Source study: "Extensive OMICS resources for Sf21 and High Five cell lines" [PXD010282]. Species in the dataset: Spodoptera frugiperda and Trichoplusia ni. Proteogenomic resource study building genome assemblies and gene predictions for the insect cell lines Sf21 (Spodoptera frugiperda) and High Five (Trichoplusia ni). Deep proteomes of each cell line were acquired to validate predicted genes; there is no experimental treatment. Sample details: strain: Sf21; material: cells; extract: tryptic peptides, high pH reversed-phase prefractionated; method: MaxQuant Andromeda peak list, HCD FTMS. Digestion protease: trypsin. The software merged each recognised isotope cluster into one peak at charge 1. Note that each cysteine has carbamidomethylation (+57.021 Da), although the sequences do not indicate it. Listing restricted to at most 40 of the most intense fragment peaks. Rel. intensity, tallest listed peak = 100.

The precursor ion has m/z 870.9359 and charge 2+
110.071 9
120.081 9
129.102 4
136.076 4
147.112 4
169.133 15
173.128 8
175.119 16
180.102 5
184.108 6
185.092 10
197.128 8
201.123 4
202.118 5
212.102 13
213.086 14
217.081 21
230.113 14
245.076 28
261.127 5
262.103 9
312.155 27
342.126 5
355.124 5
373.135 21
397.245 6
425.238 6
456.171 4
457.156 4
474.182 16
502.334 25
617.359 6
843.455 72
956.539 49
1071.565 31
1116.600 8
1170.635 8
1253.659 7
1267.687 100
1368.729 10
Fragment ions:
- 169.133: int PV-CO
- 175.119: y(1)
- 197.128: int PV
- 202.118: int QT-CO
- 212.102: int QT-H2O
- 217.081: a(2)
- 230.113: int QT
- 245.076: b(2)
- 312.155: int PVD
- 342.126: int PED
- 355.124: b(3)-H2O
- 373.135: b(3)
- 425.238: int PVDL
- 456.171: b(4)-H2O
- 457.156: b(4)-NH3
- 474.182: b(4)
- 502.334: y(4)
- 617.359: y(5)
- 843.455: y(7)
- 956.539: y(8)
- 1071.565: y(9)
- 1170.635: y(10)
- 1267.687: y(11)
- 1368.729: y(12)
Interpretation: DEQTPVDLPEDTLLR (very strong, 99%)
Mass error: -0.3 ppm; Share of listed intensity explained: 82%; Cleavages seen: 10 of 14; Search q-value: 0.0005; Protein match: Zinc finger protein swm isoform X1 (LOC118280470, A0A9R0E302); Residues: 913-927; Taxon: Spodoptera frugiperda